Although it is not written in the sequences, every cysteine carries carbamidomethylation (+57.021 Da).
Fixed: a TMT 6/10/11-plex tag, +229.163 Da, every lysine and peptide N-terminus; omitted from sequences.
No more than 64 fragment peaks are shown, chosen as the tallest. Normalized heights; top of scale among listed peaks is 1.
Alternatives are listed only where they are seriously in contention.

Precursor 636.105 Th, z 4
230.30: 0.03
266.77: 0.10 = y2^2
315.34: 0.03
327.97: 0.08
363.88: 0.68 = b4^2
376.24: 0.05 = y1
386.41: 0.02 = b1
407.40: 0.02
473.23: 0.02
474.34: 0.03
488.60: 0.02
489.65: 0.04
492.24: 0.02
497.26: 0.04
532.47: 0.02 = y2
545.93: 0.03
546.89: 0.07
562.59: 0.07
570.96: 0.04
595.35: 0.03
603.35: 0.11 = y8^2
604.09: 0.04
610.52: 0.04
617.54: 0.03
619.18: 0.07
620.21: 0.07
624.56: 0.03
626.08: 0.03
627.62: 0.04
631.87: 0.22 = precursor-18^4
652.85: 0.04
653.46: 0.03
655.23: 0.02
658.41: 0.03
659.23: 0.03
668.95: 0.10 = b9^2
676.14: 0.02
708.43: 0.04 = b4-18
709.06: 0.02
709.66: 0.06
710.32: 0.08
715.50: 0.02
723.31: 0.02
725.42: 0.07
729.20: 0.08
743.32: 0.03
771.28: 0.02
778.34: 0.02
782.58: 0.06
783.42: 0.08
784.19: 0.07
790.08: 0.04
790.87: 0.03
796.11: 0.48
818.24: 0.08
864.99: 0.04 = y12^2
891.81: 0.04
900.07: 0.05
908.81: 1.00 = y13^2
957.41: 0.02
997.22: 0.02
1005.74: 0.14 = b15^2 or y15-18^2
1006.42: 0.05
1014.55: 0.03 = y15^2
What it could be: {"RQPDSYFNVLNAFLDRK": 0.99}
Formula: C110[13C]8H183N29[15N]2O31
Calculated monoisotopic mass: 2540.3905 Da
Backbone bonds with an ion: 7 of 16
Protein: Cysteine protease ATG4B (Atg4b, Q8BGE6)

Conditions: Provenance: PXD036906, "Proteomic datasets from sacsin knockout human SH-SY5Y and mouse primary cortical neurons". Organism of origin: Mus musculus. Digestion of the proteins employed trypsin. Fragment ions were generated by CID. Low-resolution MS/MS; allow 0.5 m/z on fragment masses.